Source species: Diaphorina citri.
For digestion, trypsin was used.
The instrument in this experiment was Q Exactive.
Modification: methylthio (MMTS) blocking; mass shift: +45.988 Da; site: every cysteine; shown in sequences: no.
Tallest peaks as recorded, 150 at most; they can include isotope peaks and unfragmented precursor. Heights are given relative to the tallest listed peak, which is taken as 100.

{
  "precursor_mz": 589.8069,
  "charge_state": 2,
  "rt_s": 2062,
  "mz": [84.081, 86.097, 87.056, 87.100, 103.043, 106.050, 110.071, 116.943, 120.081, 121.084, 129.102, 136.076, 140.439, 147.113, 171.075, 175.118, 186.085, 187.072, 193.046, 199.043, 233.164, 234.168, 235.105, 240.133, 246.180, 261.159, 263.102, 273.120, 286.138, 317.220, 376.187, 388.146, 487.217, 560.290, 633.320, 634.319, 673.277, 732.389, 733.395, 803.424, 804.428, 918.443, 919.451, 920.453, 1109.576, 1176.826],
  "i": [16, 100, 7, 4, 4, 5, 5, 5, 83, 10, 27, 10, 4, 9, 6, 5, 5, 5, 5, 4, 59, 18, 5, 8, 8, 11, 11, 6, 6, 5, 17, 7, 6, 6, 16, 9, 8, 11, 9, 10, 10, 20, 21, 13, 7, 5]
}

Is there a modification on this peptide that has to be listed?
No, nothing to report.

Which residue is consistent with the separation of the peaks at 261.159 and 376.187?
With a residue mass of 115.027, aspartate (D) matches the gap of 115.028.

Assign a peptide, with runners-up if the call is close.
LFDAVDSNAVK (confidence 0.99)

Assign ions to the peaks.
147.113 [y1+ +K]; 246.180 [y2+ +V]; 317.220 [y3+ +A]; 633.320 [y6+ +DSN]; 732.389 [y7+ +V]; 803.424 [y8+ +A]; 261.159 [b2+ +LF]; 376.187 [b3+ +D]; 129.102 [y1-H2O+]; 233.164 [a2+]; 186.085 [internal NA]; 187.072 [internal DA]; 235.105 [internal FD-CO]; 263.102 [internal FD]; 273.120 [internal SNA]; 286.138 [internal DAV]; 388.146 [internal DSNA]; 84.081 [immonium K-NH3]; 86.097 [immonium L/I]; 87.056 [immonium N]; 120.081 [immonium F]; 87.100 [immonium L/I M+1]; 121.084 [immonium F M+1]; 234.168 [a2+ M+1]; 634.319 [y6+ M+1]; 733.395 [y7+ M+1]

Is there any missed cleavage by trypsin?
None.

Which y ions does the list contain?
y1, y2, y3, y6, y7 and y8.